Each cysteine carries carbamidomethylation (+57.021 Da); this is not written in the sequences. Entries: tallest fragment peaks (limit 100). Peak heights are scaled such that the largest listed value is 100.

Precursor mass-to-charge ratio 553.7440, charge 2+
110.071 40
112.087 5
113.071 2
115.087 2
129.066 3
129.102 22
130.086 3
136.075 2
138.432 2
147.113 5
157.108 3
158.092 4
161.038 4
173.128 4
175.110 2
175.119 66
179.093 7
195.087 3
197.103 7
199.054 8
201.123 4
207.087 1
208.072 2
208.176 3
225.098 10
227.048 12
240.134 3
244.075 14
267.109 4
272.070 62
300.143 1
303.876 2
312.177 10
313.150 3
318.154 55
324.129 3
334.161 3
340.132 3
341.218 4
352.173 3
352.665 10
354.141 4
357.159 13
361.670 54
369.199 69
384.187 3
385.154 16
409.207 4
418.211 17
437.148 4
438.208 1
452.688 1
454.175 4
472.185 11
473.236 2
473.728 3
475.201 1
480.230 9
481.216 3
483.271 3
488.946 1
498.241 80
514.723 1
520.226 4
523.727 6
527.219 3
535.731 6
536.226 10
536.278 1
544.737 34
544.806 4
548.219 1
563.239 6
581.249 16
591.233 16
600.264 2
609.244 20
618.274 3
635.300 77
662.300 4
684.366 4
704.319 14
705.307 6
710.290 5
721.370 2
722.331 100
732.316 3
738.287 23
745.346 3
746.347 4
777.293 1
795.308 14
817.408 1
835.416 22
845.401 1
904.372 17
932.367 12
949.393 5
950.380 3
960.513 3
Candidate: CQ(-nh3)LSHEGHR
P(correct): 90%
Runners-up: none
Modified residues: ammonia loss on Q2
Theoretical neutral mass: 1105.4723 Da
Precursor error: +1.0 ppm
Bond coverage: 8 of 8
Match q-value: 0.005
Fragment ions:
y1: 175.12
y2: 312.18
y3: 369.20
y4: 498.24
y5: 635.30
y5^2: 318.15
y6: 722.33
y6^2: 361.67
y7: 835.42
y7^2: 418.21
y8^2: 473.73
b2: 272.07
b3: 385.15
b4: 472.19
b5: 609.24
b6: 738.29
b7: 795.31
b8: 932.37
y1-18: 157.11
y1-17: 158.09
y3-17: 352.17
y4-18: 480.23
y4-17: 481.22
y5-17: 618.27
y6-18: 704.32
y6-17: 705.31
y6-18^2: 352.67
y7-18: 817.41
y7-18^2: 409.21
b4-18: 454.18
b5-18: 591.23
b7-18: 777.29
a2: 244.08
a3: 357.16
a5: 581.25
a6: 710.29
a8: 904.37
precursor-18^2: 544.74
internal LS-28: 173.13
internal GH: 195.09
internal SH-28: 197.10
internal LS: 201.12
internal SH-18: 207.09
internal SH: 225.10
internal HE: 267.11
internal HEG: 324.13
internal SHE: 354.14
immonium H: 110.07
immonium R-17: 112.09

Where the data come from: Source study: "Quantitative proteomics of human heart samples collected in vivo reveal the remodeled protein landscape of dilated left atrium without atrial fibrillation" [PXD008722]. Taxon: Homo sapiens. The sample: material: right atrium biopsy; clinical group: mitral valve regurgitation; fraction: 7. Proteolysis: trypsin. The instrument in this experiment was Q Exactive; ions were fragmented by HCD.